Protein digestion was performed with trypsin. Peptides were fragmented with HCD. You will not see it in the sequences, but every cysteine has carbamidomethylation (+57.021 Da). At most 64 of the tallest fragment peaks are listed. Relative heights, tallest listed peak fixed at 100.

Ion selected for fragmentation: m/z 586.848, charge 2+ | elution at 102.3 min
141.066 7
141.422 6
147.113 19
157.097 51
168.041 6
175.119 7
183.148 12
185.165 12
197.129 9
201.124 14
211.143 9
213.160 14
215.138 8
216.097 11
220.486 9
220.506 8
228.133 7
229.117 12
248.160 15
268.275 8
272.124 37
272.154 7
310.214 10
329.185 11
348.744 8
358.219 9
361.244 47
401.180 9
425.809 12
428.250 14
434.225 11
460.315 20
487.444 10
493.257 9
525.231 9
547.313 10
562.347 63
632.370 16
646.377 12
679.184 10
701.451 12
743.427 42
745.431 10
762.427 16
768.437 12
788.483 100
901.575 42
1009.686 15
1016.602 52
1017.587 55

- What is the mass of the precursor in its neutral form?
  Subtract 1.00728 from the m/z and multiply the result by 2: 1171.681 Da.

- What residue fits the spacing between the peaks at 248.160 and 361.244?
  The two peaks differ by 113.084; this matches leucine or isoleucine (L/I), residue mass 113.084.

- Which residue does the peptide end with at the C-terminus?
  Lysine, symbol K.

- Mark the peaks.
  y(1)+: 147.11
y(2)+: 248.16
y(3)+: 361.24
y(4)+: 460.32
y(6)+: 701.45
y(7)+: 788.48
y(8)+: 901.58
y(9)+: 1016.60
b(1)+: 157.10
b(2)+: 272.12
internal LV-CO: 185.17
internal IT-H2O: 197.13
internal IS: 201.12
internal LV: 213.16
internal IT: 215.14
internal SQ: 216.10
internal DI: 229.12
internal ISQ: 329.19
internal SQLV: 428.25

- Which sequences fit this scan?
  (+43.01)-IDISQLVITK
Confidence in the match: near certain
Competing matches: none in contention

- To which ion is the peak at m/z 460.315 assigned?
  m/z: 460.315 | Ion: y(4)+ | Description: the last 4 residues (VITK), charge 1+

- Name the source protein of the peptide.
  DNA polymerase delta catalytic subunit (POLD1, P28340), residues 876 to 885.

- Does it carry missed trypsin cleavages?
  No site was missed.